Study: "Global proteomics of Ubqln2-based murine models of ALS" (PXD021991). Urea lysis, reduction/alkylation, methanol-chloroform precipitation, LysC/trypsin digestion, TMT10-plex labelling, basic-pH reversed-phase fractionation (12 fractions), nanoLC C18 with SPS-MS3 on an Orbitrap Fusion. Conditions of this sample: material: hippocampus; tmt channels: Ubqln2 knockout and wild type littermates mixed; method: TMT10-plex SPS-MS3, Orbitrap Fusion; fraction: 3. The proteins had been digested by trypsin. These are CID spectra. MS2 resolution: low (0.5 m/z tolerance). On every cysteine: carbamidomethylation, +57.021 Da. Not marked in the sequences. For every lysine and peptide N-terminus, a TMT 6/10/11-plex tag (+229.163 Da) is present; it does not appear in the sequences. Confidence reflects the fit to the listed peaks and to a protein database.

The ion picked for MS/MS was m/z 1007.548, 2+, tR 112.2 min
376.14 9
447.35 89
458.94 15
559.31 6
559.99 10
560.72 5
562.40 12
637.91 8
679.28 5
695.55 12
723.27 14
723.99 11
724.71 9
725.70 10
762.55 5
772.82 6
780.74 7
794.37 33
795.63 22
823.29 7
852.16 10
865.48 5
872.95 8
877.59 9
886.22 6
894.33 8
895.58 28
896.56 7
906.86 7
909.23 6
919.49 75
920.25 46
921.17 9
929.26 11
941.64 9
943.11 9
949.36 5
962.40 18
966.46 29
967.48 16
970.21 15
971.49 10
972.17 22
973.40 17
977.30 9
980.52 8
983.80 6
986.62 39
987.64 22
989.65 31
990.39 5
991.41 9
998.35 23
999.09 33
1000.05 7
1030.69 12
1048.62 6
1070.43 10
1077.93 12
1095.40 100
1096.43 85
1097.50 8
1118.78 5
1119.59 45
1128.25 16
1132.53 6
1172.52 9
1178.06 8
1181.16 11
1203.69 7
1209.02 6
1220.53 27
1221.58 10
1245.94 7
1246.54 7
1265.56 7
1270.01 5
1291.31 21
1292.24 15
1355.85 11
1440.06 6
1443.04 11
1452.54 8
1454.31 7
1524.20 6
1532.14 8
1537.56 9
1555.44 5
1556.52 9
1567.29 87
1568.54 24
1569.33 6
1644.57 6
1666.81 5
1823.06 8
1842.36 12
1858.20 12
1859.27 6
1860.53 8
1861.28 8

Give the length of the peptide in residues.
14 amino acid residues.

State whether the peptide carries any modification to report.
None.

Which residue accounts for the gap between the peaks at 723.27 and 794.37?
gap=71.10; residue=alanine (A); residue mass=71.04

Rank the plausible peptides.
TQTYATAEPFIDAK
Posterior probability: 99%

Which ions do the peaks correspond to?
376.14 y1; 447.35 y2; 562.40 y3; 723.27 b4; 794.37 b5; 877.59 b6-H2O; 895.58 b6; 896.56 b6 isotope; 919.49 y6; 949.36 b7-NH3; 966.46 b7; 967.48 b7 isotope; 998.35 precursor-H2O(2+); 1048.62 y7; 1095.40 b8; 1096.43 b8 isotope; 1119.59 y8; 1203.69 y9-NH3; 1220.53 y9; 1221.58 y9 isotope; 1452.54 b11; 1666.81 y13-NH3